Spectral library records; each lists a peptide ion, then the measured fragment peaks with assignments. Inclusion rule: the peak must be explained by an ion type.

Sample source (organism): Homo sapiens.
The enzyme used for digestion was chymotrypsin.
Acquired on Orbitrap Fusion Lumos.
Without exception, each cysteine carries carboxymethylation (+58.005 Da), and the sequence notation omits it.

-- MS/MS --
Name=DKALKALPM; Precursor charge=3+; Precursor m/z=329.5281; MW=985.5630
104.053 82.8 imm. M / 150.058 86.5 y1 / 226.117 100.0 b2-H2O / 244.128 58.2 b2 / 247.111 47.2 y2
297.155 58.3 b3-H2O / 305.188 58.2 b6-H2O^2 / 315.166 58.0 b3 / 370.737 34.4 b7^2 / 428.249 54.8 b4
556.346 26.4 b5 / 609.373 44.1 b6-H2O / 627.378 43.0 b6
Posterior probability: 99%

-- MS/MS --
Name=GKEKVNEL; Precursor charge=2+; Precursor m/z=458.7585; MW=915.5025
102.054 23.6 imm. E / 132.102 45.7 y1 / 169.096 14.9 b2-NH3 / 186.123 69.3 b2 / 243.133 56.4 y2-H2O
244.092 21.5 int NE / 297.155 12.7 b3-H2O / 315.165 22.2 b3 / 320.175 10.1 b6-NH3^2 / 357.212 13.7 int EKV
375.188 11.3 y3 / 384.699 21.8 b7-NH3^2 / 393.212 38.3 b7^2 / 430.246 18.6 y7^2 / 449.755 19.5 parent-H2O^2
450.245 30.7 parent-NH3^2 / 524.317 21.4 b5-H2O / 542.328 18.8 b5 / 639.343 19.5 b6-NH3 / 656.371 20.7 b6
713.380 32.9 y6-H2O / 731.392 100.0 y6 / 768.386 18.3 b7-NH3 / 785.412 48.3 b7
Posterior probability: 99%

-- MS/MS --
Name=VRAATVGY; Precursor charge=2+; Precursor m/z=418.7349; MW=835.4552
112.087 5.5 imm. R-NH3 / 136.076 57.7 imm. Y / 182.081 100.0 y1 / 221.092 4.3 y2-H2O / 239.102 69.9 y2
239.149 6.0 b2-NH3 / 398.253 6.8 b4 / 471.301 11.6 a5 / 481.288 20.0 b5-H2O / 499.298 52.3 b5
570.370 73.2 a6 / 580.358 7.2 b6-H2O / 598.365 55.2 b6 / 627.390 19.9 a7 / 655.387 71.4 b7
Posterior probability: 99%